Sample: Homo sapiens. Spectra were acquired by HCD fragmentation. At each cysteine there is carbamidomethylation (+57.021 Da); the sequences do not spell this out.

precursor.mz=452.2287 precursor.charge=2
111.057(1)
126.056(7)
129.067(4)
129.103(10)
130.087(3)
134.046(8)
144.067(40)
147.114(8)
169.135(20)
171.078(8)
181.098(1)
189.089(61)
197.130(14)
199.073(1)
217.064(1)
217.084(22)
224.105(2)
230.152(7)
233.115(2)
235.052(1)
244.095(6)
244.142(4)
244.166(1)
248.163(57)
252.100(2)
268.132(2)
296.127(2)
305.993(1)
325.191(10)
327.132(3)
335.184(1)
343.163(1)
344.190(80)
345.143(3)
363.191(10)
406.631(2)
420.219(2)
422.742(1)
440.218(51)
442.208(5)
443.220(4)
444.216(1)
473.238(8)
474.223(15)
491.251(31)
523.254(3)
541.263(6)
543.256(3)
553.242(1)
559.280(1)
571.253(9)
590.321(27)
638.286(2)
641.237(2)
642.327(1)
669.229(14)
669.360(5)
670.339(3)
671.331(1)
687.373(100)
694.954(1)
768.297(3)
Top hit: DTPVQDTK - 99%
Modified residues: none
Chemical formula: C37H62N10O16
Mass error: +9.2 ppm
Matched intensity: 81%
Organism: Homo sapiens
Precursor neutral mass: 902.443 Da
Annotated peaks: 687.373 (y6), 344.190 (y6^2), 189.089 (a2), 248.163 (y2), 440.218 (int(PVQD)), 491.251 (y4), 590.321 (y5), 217.084 (b2), 169.135 (int(PV-28)), 474.223 (y4-17), 197.130 (int(PV)), 129.103 (y1-18), 325.191 (int(PVQ)), 363.191 (y3), 473.238 (y4-18), 147.114 (y1), 230.152 (y2-18), 541.263 (b5), 244.095 (int(QD)), 669.360 (y6-18), 443.220 (parent-18^2), 130.087 (y1-17), 345.143 (int(QDT)), 523.254 (b5-18), 327.132 (int(QDT-18)), 638.286 (b6-18), 296.127 (b3-18), 199.073 (b2-18), 335.184 (y6-18^2), 444.216 (int(VQDT)), 343.163 (int(VQD))